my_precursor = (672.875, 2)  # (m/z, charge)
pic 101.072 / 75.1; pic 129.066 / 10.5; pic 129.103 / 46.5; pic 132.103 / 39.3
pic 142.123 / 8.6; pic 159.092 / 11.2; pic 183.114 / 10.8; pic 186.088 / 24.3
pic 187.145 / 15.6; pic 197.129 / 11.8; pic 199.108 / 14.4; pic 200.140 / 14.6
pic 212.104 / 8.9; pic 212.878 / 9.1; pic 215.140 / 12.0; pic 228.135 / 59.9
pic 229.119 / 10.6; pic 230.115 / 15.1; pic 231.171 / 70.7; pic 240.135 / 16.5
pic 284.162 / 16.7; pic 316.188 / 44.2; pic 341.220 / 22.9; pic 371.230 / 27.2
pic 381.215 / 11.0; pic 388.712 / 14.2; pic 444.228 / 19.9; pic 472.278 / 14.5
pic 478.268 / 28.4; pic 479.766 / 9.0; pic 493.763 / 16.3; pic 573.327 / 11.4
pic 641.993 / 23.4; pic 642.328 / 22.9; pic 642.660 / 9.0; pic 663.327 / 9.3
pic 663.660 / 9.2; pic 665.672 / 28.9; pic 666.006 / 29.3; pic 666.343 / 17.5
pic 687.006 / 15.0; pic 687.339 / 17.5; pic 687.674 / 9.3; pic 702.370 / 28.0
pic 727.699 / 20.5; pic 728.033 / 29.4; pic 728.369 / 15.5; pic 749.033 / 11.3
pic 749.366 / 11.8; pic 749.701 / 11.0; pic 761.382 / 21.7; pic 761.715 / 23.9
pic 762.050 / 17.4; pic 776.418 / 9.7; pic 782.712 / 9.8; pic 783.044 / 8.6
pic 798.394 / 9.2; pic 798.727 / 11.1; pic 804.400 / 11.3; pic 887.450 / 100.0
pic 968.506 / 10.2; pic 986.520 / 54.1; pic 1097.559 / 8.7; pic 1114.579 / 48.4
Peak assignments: {"132.103": "y1", "231.171": "y2", "371.230": "b3", "472.278": "b4", "573.327": "b5", "702.370": "b6", "887.450": "b8", "444.228": "b8^2+", "986.520": "b9", "493.763": "b9^2+", "1114.579": "b10", "341.220": "y3-H2O", "240.135": "b2-H2O", "968.506": "b9-H2O", "1097.559": "b10-NH3", "316.188": "int ITT", "101.072": "imm. Q"}
Rank 1: KEITTEGQVQVL [99%]
Modified residues: none; Explained intensity: 44%; Protein's organism: Homo sapiens

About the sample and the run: Species sampled: Homo sapiens. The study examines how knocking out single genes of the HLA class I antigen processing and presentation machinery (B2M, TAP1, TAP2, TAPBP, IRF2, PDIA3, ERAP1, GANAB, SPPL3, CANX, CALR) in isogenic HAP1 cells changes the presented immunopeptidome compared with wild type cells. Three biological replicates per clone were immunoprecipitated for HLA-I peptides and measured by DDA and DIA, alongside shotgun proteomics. The sample: strain: HAP1; material: cultured cells; extract: HLA class I immunopeptides (W6/32 immunoprecipitation). The peptides were measured without protease digestion. MS/MS on Q Exactive HF, fragmentation by HCD.